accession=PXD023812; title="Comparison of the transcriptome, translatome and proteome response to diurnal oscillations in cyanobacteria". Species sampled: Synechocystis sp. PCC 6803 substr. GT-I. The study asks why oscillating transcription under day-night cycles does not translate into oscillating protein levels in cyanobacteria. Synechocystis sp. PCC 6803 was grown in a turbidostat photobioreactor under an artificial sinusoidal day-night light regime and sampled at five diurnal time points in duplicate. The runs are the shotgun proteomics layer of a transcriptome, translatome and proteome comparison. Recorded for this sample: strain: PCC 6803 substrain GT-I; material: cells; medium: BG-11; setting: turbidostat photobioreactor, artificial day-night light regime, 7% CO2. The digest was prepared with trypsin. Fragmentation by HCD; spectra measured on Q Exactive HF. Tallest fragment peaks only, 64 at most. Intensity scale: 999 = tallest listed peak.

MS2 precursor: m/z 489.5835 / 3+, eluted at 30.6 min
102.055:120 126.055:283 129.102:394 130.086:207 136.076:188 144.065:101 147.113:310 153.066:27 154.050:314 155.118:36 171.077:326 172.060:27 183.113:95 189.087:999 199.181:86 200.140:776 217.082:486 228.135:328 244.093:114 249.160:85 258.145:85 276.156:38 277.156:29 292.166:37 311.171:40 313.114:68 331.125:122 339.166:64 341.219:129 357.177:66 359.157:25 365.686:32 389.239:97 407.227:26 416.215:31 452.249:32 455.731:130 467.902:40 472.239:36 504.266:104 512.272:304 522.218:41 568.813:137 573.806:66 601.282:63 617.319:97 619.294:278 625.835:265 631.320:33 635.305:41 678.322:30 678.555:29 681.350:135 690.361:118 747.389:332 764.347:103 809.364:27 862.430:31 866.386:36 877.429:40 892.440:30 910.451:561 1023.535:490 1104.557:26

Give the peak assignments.
a2	189.087
internal-NI-CO	200.140
y7	910.451
y8	1023.535
b2	217.082
y1-H2O	129.102
y6	747.389
internal-NI	228.135
y1	147.113
y8++	512.272
y5	619.294
y10++	625.835
y1-NH3	130.086
immonium Y	136.076
y9++	568.813
y11-H2O++	681.350
y7++	455.731
internal-NIL	341.219
b3	331.125
immonium E	102.055
y11++	690.361
internal-EN	244.093
y4	504.266
y10-NH3++	617.319
y3	389.239
internal-LY-CO	249.160
y2-H2O	258.145
b3-H2O	313.114
internal-ENI	357.177
internal-ENI-H2O	339.166
y5-H2O	601.282
internal-YKDD	522.218
y2	276.156
internal-YK	292.166
internal-KDDL	472.239
y6-NH3++	365.686
b7-NH3++	416.215
y7-H2O	892.440
internal-LY	277.156
internal-KDD	359.157

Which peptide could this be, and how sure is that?
- SENILYKDDLEK (99%)